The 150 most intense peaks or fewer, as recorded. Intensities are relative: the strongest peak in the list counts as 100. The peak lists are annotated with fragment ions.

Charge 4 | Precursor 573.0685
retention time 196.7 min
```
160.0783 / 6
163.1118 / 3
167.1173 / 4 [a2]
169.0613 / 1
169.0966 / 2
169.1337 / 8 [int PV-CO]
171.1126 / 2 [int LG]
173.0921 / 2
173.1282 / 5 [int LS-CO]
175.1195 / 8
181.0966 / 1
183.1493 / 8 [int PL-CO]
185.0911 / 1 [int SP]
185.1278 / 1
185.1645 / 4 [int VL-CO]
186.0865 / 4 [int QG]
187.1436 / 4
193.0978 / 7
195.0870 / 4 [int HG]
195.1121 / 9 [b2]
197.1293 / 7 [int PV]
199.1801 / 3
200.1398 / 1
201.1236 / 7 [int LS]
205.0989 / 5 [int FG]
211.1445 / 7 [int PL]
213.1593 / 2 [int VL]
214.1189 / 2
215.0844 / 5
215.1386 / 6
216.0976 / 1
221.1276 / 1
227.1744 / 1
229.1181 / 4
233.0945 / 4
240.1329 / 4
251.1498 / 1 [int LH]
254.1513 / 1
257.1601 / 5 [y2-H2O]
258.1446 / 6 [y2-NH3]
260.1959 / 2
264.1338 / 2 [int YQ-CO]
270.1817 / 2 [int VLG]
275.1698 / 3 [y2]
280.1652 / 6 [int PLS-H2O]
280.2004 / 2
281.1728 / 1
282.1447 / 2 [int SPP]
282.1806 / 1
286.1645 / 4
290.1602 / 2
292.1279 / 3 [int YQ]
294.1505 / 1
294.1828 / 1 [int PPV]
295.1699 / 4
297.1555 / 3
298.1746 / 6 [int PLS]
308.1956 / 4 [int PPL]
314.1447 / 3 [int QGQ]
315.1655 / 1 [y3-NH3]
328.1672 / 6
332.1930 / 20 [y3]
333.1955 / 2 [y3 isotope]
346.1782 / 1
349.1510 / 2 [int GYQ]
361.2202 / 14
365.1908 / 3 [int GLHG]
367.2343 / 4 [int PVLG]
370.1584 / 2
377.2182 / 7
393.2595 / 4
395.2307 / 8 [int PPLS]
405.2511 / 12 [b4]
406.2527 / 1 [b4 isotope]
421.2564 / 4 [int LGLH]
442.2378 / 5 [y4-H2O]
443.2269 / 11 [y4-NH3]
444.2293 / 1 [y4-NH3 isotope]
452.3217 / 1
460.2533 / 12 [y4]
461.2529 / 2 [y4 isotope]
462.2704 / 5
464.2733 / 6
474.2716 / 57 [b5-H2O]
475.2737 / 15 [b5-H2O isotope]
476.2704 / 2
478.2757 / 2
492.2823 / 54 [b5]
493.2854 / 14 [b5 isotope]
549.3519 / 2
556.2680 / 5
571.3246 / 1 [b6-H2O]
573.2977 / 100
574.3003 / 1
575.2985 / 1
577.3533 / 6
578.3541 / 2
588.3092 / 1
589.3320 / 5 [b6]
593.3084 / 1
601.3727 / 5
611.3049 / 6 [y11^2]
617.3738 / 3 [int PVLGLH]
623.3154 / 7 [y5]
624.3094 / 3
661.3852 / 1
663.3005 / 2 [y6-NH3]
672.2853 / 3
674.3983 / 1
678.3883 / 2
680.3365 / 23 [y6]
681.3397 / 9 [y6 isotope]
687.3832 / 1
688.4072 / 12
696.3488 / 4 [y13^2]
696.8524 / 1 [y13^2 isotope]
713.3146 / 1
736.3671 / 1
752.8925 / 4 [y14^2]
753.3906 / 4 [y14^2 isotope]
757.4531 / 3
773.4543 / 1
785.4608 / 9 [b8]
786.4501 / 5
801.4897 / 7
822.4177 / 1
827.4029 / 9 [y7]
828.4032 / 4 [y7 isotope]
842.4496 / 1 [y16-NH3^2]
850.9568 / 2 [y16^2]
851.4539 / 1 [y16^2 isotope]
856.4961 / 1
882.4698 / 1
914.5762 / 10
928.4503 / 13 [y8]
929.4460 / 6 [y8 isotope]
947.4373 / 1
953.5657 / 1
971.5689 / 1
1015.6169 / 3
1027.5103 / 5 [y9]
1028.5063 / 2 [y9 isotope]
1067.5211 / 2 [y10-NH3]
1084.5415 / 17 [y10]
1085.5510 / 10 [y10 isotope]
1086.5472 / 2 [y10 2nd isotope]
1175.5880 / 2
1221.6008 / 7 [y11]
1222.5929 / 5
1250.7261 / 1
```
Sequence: PPPLSPPVLGLHGVTFGYQGQK
Assignment confidence: 99%
Not ruled out: none
Modified residues: none
Chemical formula: C108H165N27O28
Calculated mass: 2288.2317 Da
Precursor error: +5.7 ppm
Protein: ATP-binding cassette sub-family F member 1 (ABCF1, Q8NE71)
Organism: Homo sapiens
Observed mass: 2288.245 Da
Order not shown by the fragments: P3-L4, P7-V8, G10-L11, Q21-K22

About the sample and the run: The biological source of the sample is Homo sapiens. Peptides were fragmented with HCD.